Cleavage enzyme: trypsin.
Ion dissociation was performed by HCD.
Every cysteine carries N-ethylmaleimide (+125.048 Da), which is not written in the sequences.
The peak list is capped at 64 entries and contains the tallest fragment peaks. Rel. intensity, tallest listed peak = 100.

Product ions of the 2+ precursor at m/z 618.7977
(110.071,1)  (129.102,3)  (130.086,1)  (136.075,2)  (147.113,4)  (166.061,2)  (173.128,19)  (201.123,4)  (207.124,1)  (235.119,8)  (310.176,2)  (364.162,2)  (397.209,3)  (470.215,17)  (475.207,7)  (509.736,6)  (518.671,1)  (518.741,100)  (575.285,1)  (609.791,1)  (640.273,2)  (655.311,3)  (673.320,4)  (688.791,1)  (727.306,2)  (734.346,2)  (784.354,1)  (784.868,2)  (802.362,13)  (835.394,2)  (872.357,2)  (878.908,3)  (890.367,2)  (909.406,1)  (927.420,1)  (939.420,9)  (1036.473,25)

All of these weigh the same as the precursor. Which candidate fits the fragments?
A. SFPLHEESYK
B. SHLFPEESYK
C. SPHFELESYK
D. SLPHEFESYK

(D)
Matched b and y ion counts: 5 for A, 5 for B, 5 for C and 12 for D.

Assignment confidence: firm, 99%
Ion assignments: 110.071 (immonium H), 129.102 (y1-H2O), 130.086 (y1-NH3), 136.075 (immonium Y), 147.113 (y1), 173.128 (a2), 201.123 (b2), 207.124 (internal-PH-CO), 235.119 (internal-PH), 310.176 (y2), 364.162 (internal-PHE), 397.209 (y3), 470.215 (y7++), 509.736 (y8-H2O++), 518.741 (y8++), 575.285 (y9++), 609.791 (parent-H2O++), 640.273 (internal-PHEFE), 655.311 (y5-H2O), 673.320 (y5), 727.306 (internal-PHEFES), 784.354 (y6-H2O), 802.362 (y6), 909.406 (b8-H2O), 927.420 (b8), 939.420 (y7), 1036.473 (y8)